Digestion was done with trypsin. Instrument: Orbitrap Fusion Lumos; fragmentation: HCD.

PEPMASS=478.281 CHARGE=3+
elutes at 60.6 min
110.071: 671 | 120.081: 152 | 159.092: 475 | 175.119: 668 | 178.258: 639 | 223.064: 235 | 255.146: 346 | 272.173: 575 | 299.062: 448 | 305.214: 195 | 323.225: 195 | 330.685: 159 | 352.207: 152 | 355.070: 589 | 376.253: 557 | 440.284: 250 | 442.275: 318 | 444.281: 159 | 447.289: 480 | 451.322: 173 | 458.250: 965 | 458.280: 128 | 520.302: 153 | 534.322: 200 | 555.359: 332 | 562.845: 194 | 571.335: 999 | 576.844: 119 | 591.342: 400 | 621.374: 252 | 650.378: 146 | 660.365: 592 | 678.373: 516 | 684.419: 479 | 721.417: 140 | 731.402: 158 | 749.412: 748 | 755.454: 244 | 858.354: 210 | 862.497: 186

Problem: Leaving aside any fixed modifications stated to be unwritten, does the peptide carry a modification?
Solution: Yes, namely a TMTpro tag on the N-terminus.

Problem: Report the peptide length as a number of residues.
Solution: Its length is 11 residues.

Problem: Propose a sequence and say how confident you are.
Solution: {"(tmtpro)-AASGSALLWPR": "firm"}

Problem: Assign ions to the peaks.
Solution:
Imm-W 159.092
y1 175.119
y2-NH3 255.146
y2 272.173
intact tag 305.214
b1 376.253
b2 447.289
y3 458.250
b3 534.322
y4 571.335
b4 591.342
a5 650.378
b5-H2O 660.365
b5 678.373
y5 684.419
a6 721.417
b6-H2O 731.402
b6 749.412
y6 755.454
b7 862.497